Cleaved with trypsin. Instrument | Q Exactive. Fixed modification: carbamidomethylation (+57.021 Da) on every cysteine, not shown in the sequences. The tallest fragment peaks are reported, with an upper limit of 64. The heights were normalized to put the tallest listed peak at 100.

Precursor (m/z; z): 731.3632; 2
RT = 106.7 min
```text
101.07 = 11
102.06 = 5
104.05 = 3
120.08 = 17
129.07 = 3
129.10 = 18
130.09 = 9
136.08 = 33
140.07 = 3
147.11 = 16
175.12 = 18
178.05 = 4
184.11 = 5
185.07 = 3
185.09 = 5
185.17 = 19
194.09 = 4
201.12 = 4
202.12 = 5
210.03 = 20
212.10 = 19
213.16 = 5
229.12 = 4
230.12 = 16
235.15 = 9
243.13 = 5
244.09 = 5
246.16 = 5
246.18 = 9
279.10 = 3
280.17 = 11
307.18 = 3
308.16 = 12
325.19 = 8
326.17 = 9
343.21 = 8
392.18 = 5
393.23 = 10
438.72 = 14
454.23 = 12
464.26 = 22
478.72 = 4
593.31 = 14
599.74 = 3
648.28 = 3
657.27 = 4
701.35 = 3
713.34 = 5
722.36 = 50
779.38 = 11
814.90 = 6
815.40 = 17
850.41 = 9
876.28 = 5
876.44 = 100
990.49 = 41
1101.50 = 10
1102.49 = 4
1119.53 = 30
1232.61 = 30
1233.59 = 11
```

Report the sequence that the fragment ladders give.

Since the precursor at m/z 731.3632 has charge 2+, its neutral mass is 1460.712 Da.

y series, read from the C-terminus, starting from water plus a proton (19.018):
y1 175.12: +156.10 = R
y2 246.16: +71.04 = A
y3 393.23: +147.07 = F
y4 464.26: +71.03 = A
y5 593.31: +129.05 = E
y6 779.38: +186.07 = W
y7 876.44: +97.06 = P
y8 990.49: +114.05 = N
y9 1119.53: +129.04 = E
y10 1232.61: +113.08 = L/I
Mass difference, last y ion to MH+: 229.11 = a gap, perhaps Q + T

Sequence with mass gaps: [229.11 Da]LENPWEAFAR. Any L could be I.

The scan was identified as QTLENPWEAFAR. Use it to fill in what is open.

Gap 229.11 -> QT (229.106)
Peptide mass: 1460.705 Da (calculated).

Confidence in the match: 0.99
Matched peaks:
* 175.12 = y1
* 246.16 = y2
* 393.23 = y3
* 464.26 = y4
* 593.31 = y5
* 779.38 = y6
* 876.44 = y7
* 438.72 = y7^2+
* 990.49 = y8
* 1119.53 = y9
* 1232.61 = y10
* 230.12 = b2
* 212.10 = b2-H2O
* 325.19 = b3-H2O
* 326.17 = b3-NH3
* 454.23 = b4-H2O
* 101.07 = a1
* 202.12 = a2
* 722.36 = precursor-H2O^2+
* 243.13 = LE internal
* 244.09 = EN internal
* 102.06 = immonium E
* 120.08 = immonium F